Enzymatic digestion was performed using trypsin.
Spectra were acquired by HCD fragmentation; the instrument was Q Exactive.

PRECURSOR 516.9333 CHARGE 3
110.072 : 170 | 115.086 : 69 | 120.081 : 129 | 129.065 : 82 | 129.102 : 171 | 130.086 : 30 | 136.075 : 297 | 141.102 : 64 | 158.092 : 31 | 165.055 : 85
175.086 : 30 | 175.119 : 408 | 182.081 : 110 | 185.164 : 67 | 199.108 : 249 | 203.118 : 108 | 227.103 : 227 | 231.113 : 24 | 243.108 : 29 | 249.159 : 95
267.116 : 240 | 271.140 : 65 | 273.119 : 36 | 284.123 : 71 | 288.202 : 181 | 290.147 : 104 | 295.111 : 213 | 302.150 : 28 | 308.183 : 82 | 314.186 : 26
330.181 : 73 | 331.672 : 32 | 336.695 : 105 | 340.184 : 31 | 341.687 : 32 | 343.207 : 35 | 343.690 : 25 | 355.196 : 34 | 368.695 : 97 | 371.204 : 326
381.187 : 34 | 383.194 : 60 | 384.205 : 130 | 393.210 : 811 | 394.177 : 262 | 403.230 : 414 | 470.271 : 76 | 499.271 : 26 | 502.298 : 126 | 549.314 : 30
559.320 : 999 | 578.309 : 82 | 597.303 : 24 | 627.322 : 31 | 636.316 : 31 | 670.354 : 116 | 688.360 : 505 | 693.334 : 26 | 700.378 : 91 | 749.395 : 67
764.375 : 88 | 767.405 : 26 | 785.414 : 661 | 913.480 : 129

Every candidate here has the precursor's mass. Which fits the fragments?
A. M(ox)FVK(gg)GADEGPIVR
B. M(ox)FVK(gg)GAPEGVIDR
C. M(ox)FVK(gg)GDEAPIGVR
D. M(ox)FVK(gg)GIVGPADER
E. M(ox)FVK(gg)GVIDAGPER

Option B, M(ox)FVK(gg)GAPEGVIDR. Matches among the b and y ions: 10 for A, 15 for B, 7 for C, 7 for D and 7 for E.

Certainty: 0.99
Peak annotations: F immonium 120.081, internal GA 129.065, y1-NH3 158.092, y1 175.119, internal PE-CO 199.108, internal PE 227.103, b2-CH4SO 231.113, a2 267.116, y2-NH3 273.119, internal PEG 284.123, y2 290.147, b2 295.111, b3-CH4SO 330.181, internal K(gg)GA 371.204, internal PEGV 383.194, y7-H2O^2 384.205, y7^2 393.210, b3 394.177, y3 403.230, internal VK(gg)GA 470.271, y4 502.298, y5 559.320, y10^2 578.309, b4 636.316, y6-H2O 670.354, y6 688.360, b5 693.334, b6-CH4SO 700.378, b6 764.375, y7-H2O 767.405, y7 785.414, y9 913.480